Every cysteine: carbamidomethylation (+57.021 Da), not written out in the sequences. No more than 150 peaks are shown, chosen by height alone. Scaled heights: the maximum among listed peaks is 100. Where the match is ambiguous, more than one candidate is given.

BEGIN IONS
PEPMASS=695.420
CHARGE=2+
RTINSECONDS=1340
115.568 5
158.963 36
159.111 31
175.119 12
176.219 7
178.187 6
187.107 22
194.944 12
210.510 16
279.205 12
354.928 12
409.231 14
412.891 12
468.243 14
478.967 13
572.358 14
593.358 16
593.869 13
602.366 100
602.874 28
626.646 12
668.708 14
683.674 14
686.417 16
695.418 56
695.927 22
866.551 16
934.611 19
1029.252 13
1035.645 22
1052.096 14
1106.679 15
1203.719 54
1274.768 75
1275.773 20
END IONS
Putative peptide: (me2)-SAPATGGVK(me2)K(me2)PHR [highly likely]
Mods: dimethylation on the N-terminus, dimethylation on K9 and dimethylation on K10 | Formula: C62H108N20O16 | Bonds covered: 6 of 12 | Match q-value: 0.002 | Neutral mass: 1388.825 Da | Residues whose order the peaks leave open: T5-K10, P11-H12
Labelled peaks: 159.11 a2 | 175.12 y1 | 187.11 b2 | 409.23 y3 | 593.36 y11-H2O++ | 602.37 y11++ | 602.87 y11++ iso1 | 686.42 precursor-H2O++ | 695.42 precursor++ | 1035.65 y9 | 1106.68 y10 | 1203.72 y11 | 1274.77 y12 | 1275.77 y12 iso1

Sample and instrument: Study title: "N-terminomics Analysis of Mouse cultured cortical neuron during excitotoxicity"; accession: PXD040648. The origin of the sample is Mus musculus. RIPA lysates, acetone precipitation, reduction/alkylation, light/heavy formaldehyde dimethylation, 1:1 mixing, trypsin digestion, polyglycerol-aldehyde negative selection of N-terminal peptides (TAILS), SDB-RPS desalting, fractionation, LC-MS/MS on LTQ-Orbitrap. Conditions of this sample: strain: C57BL/6; material: primary cortical neurons (embryonic, 7 days in vitro); medium: neurobasal medium with B27; extract: N-terminal peptide enrichment (TAILS); fraction: fraction 1. The sample was digested using trypsin. The mass spectrometer used was LTQ Orbitrap, with HCD as the fragmentation method.